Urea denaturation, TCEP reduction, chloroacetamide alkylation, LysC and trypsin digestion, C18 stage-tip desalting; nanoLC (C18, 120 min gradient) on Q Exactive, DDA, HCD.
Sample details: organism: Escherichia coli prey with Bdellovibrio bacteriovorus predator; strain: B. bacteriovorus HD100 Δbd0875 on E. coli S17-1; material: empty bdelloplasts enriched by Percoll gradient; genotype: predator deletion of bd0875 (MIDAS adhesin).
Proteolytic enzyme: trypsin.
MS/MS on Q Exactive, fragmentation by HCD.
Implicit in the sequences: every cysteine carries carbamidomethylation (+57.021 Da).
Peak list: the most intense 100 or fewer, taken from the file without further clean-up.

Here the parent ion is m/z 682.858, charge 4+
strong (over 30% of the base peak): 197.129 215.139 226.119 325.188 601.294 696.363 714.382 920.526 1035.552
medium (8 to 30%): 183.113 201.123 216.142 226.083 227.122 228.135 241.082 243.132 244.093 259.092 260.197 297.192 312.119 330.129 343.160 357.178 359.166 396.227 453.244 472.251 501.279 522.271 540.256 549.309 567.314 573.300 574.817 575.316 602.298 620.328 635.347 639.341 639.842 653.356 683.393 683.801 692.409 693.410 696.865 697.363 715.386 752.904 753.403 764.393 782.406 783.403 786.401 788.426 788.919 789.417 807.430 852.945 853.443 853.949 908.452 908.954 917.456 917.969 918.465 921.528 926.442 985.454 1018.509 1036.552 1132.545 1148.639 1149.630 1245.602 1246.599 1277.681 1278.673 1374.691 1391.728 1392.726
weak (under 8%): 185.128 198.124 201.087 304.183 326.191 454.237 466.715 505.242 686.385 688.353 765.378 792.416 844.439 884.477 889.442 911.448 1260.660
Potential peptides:
- EIPQVAGSLEEALNELDLDREFLK, probability 99%
Molecular formula: C120H194N30O42 | Explained intensity: 69% | Bond coverage: 15 of 23 | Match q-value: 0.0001 | Neutral mass: 2727.403 Da | Residues the ladder does not order: E1-I2, P3-V5, A6-S8, R20-F22, L23-K24
Ions assigned:
183.113,int(SL-H2O)
185.128,int(AL)
198.124,int(PQ-CO)
201.087,int(EA)
201.123,int(SL)
215.139,a2
216.142,a2 13C
226.083,int(NE-H2O)
226.119,int(PQ)
227.122,int(PQ) 13C
228.135,int(QV)
241.082,int(EE-H2O)
243.132,b2
244.093,int(NE)
259.092,int(EE)
260.197,y2
312.119,int(EEA-H2O)
325.188,int(PQV)
326.191,int(PQV) 13C
330.129,int(EEA)
357.178,int(LNE)
396.227,int(PQVA)
453.244,int(PQVAG)
549.309,b5-H2O
567.314,b5
574.817,y9^2
575.316,y9^2 13C
620.328,b6-H2O
639.341,y10^2
639.842,y10^2 13C
692.409,y5
693.410,y5 13C
696.363,y11^2
696.865,y11^2 13C
697.363,y11^2 13C2
752.904,y12^2
753.403,y12^2 13C
764.393,b8-H2O
765.378,b8-NH3
782.406,b8
783.403,b8 13C
788.426,y13^2
807.430,y6
844.439,y14-NH3^2
852.945,y14^2
853.443,y14^2 13C
853.949,y14^2 13C2
908.452,y15-H2O^2
908.954,y15-NH3^2
917.456,y15^2
920.526,y7
921.528,y7 13C
1018.509,y8-NH3
1035.552,y8
1036.552,y8 13C
1148.639,y9
1260.660,y10-NH3
1277.681,y10
1278.673,y10 13C
1374.691,y11-NH3
1391.728,y11
1392.726,y11 13C